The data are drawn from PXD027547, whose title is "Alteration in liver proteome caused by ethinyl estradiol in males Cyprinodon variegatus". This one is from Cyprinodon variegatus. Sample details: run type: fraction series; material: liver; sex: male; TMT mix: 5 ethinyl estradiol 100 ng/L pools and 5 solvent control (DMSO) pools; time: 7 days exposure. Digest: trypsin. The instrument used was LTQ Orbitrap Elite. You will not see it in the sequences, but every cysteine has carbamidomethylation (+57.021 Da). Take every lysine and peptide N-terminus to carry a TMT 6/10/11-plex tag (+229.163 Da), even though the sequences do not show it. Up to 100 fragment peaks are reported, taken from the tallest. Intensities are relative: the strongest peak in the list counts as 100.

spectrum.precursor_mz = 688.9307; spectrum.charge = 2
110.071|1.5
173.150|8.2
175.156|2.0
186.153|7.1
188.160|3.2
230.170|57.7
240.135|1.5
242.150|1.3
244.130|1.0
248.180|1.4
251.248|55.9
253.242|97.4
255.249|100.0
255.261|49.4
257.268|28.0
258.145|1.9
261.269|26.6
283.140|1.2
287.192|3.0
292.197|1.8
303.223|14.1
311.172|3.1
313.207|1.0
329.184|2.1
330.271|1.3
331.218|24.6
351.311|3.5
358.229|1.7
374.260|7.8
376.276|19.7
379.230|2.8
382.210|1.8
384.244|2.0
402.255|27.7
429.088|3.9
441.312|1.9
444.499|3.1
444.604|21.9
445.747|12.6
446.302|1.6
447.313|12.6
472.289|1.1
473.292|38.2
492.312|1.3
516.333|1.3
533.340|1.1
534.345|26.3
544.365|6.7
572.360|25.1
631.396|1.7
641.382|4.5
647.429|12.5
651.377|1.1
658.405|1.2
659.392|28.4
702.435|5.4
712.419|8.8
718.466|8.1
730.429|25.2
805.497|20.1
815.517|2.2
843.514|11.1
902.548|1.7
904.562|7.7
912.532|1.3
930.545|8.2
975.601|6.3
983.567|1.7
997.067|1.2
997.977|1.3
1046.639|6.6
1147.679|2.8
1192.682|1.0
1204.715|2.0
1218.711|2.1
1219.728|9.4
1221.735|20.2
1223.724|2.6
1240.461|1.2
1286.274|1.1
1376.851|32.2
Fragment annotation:
376.276 → y1 +K
447.313 → y2 +A
534.345 → y3 +S
647.429 → y4 +I
718.466 → y5 +A
805.497 → y6 +S
904.562 → y7 +V
975.601 → y8 +A
1046.639 → y9 +A
331.218 → b1 +T
402.255 → b2 +A
473.292 → b3 +A
572.360 → b4 +V
659.392 → b5 +S
730.429 → b6 +A
843.514 → b7 +I
930.545 → b8 +S
516.333 → y3-H2O
384.244 → b2-H2O
641.382 → b5-H2O
712.419 → b6-H2O
912.532 → b8-H2O
983.567 → b9-H2O
303.223 → a1
374.260 → a2
544.365 → a4
631.396 → a5
702.435 → a6
815.517 → a7
902.548 → a8
1376.851 → precursor
240.135 → internal-AVS-H2O
242.150 → internal-AAV
258.145 → internal-AVS
329.184 → internal-AAVS
230.170 → tag ion
Best hit: TAAVSAISAK
Assignment confidence: 99%
Chemical formula: C55[13C]8H111N13[15N]2O18; Calculated monoisotopic mass: 1375.8441 Da; Precursor mass error: +2.0 ppm; Protein: Ketimine reductase mu-crystallin (A0A3Q2G1J1); Residues: 91-100; Neutral mass: 1375.847 Da; Stretches of unproven order: none